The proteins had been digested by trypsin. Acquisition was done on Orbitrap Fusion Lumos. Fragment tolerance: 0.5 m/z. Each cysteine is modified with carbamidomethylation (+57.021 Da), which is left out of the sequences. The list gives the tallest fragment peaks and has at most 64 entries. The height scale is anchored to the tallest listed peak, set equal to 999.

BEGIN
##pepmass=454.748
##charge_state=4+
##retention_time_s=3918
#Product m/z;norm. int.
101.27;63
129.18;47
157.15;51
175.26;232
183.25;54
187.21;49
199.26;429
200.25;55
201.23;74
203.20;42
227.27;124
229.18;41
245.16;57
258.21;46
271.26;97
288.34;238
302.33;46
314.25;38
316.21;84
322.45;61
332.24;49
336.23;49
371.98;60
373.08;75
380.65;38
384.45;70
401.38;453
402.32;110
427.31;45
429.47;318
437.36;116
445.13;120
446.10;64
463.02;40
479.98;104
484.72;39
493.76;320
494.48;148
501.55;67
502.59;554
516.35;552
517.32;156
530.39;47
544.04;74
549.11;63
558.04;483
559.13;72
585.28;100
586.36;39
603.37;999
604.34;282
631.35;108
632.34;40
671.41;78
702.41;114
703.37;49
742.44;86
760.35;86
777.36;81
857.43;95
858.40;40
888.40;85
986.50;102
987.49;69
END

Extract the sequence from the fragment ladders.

In neutral form, the 4+ precursor at m/z 454.748 has a mass of 1814.963 Da.

From a start of water plus a proton (19.018), the y ions read from the C-terminal end:
y1 175.26: +156.24 = R
y2 288.34: +113.08 = L/I
y3 401.38: +113.04 = L/I
y4 516.35: +114.97 = D
y5 603.37: +87.02 = S
y6 702.41: +99.04 = V
From the end of the y ladder to the whole peptide (MH+): 1113.56 = an unresolved gap

Beginning at a proton (1.007), read the b ions from the N-terminus:
b2 227.27: +226.26 = a gap (could be E + P, or L/I + L/I, in either order)
b(n) 671.41: +444.14 = an unresolved gap
b(n) 742.44: +71.03 = A
b(n) 857.43: +114.99 = D
b(n) 986.50: +129.07 = E

Between the cleavages of b 986.50 and y 702.41, by the precursor mass: 128.07 = K/Q

The steps fix <gap 226.26><gap 444.14>ADE(K/Q)VSDLLR, where a mass stands for residues that they leave open. L stands for leucine or isoleucine, which have the same mass.

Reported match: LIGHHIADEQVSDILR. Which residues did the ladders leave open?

226.26 Da is LI, whose residues add up to 226.168.
444.14 Da is GHHI, whose residues add up to 444.223.
The whole peptide comes to 1814.964 Da, against 1814.963 measured.

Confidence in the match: 99%
Identified fragments: 157.15 -> y1-H2O+ | 175.26 -> y1+ | 199.26 -> a2+ | 201.23 -> y3++ | 227.27 -> b2+ | 288.34 -> y2+ | 302.33 -> y5++ | 336.23 -> b6++ | 401.38 -> y3+ | 402.32 -> y3+ iso1 | 429.47 -> b8++ | 493.76 -> b9++ | 516.35 -> y4+ | 517.32 -> y4+ iso1 | 530.39 -> a5+ | 558.04 -> b10++ | 585.28 -> y5-H2O+ | 603.37 -> y5+ | 604.34 -> y5+ iso1 | 671.41 -> b6+ | 702.41 -> y6+ | 703.37 -> y6+ iso1 | 742.44 -> b7+ | 857.43 -> b8+ | 858.40 -> b8+ iso1 | 986.50 -> b9+ | 987.49 -> b9+ iso1